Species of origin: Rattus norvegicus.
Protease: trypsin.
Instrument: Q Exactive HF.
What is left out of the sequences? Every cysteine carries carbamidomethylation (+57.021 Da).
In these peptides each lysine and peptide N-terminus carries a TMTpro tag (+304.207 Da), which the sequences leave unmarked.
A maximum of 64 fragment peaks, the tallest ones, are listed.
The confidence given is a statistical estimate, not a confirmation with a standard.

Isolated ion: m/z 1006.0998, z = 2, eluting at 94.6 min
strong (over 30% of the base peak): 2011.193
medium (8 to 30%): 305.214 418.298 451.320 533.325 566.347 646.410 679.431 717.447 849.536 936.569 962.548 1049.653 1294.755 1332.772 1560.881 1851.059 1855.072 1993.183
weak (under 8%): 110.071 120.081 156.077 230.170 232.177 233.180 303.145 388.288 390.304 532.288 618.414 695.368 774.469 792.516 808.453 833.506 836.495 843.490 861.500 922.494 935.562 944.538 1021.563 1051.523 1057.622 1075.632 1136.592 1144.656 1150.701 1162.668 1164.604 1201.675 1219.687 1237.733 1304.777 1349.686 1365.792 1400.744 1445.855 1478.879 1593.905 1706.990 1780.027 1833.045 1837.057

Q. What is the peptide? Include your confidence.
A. IDLAGSTLSGILDK (99%)

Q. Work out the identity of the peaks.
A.
tag ion: 305.214
a1: 390.304
b1: 418.298
y1: 451.320
b2: 533.325
y2: 566.347
a3: 618.414
b3: 646.410
y3: 679.431
b4: 717.447
b5: 774.469
y4: 792.516
a6: 833.506
b6-H2O: 843.490
y5: 849.536
b6: 861.500
y6: 936.569
b7-H2O: 944.538
b7: 962.548
y7: 1049.653
b8-H2O: 1057.622
b8: 1075.632
b9-H2O: 1144.656
y8: 1150.701
b9: 1162.668
b10-H2O: 1201.675
b10: 1219.687
y9: 1237.733
y10: 1294.755
a11: 1304.777
b11: 1332.772
y11: 1365.792
b12: 1445.855
y12: 1478.879
b13: 1560.881
y13: 1593.905
parent: 2011.193